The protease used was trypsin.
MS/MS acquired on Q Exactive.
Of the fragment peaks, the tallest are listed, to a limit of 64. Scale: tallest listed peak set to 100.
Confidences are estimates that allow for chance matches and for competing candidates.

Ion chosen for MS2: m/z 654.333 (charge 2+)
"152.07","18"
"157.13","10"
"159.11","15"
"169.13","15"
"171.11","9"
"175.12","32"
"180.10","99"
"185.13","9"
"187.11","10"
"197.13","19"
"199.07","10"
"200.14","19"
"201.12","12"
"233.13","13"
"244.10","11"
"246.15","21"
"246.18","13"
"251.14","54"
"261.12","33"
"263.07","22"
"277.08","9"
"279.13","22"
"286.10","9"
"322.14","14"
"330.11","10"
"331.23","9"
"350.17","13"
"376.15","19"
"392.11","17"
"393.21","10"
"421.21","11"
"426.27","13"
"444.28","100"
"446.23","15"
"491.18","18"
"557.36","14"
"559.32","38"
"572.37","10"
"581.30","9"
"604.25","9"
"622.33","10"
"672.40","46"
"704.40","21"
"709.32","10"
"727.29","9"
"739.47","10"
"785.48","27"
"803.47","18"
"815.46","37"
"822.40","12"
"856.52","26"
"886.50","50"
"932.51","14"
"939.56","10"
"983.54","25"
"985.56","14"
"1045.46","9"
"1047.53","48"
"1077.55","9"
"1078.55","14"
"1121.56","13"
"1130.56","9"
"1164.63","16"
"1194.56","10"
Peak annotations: 246.18 -> y_2 +VK; 444.28 -> y_4 +PT; 557.36 -> y_5 +I; 704.40 -> y_6 +M(+15.99); 803.47 -> y_7 +V; 932.51 -> y_8 +E; 1047.53 -> y_9 +D; 1194.56 -> y_10 +M(+15.99); 261.12 -> b_2 +IM(+15.99); 376.15 -> b_3 +D; 426.27 -> y_4-H2O; 739.47 -> y_7-CH4SO; 983.54 -> y_9-CH4SO; 1130.56 -> y_10-CH4SO; 197.13 -> b_2-CH4SO; 233.13 -> a_2; 622.33 -> precursor-CH4SO^2; 392.11 -> int(M(+15.99)DE); 491.18 -> int(M(+15.99)DEV)
ID: IM(+15.99)DEVM(+15.99)IPTVK
P(correct): 99%
Formula: C56H98N12O19S2
Calculated monoisotopic mass: 1306.6513 Da
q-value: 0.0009